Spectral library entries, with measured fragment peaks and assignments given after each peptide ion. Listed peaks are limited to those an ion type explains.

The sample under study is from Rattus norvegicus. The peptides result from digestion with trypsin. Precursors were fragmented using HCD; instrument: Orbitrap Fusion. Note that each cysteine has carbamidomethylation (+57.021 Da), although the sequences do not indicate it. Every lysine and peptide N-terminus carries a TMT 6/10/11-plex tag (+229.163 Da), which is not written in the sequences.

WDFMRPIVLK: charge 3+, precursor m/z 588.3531
120.081 18 F immonium
159.092 44 W immonium
230.170 100 tag ion
310.213 10 PIV internal
376.277 53 y1
416.250 13 b1
435.218 8 FMR internal
483.247 30 b5++
489.360 51 y2
531.277 74 b2
616.892 58 y8++
650.350 12 a3
674.405 15 y9++
678.345 52 b3
701.513 12 y4
798.565 66 y5
809.386 18 b4
937.639 8 y6-NH3
948.459 37 b5-NH3
ID confidence: 0.99

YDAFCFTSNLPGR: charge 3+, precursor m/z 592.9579
120.081 100 F immonium
133.043 14 C(cam) immonium
136.076 3 Y immonium
155.081 3 PG internal
158.092 5 y1-NH3
175.119 17 y1
202.082 6 SN internal
215.114 4 y2-NH3
230.170 26 tag ion
232.140 4 y2
249.123 3 FT internal
280.111 7 FC-CO internal
308.106 3 FC internal
312.167 35 y3-NH3
329.193 42 y3
365.239 7 a1
393.234 9 b1
425.251 3 y4-NH3
442.277 14 y4
508.261 76 b2
539.294 6 y5-NH3
551.303 13 a3
556.320 19 y5
579.298 95 b3
626.326 3 y6-NH3
643.352 41 y6
698.372 25 a4
726.367 53 b4
744.400 40 y7
858.402 16 a5
873.458 4 y8-H2O
886.397 25 b5
891.468 21 y8
1005.471 3 a6
1033.472 4 b6
1051.498 4 y9
ID confidence: 0.99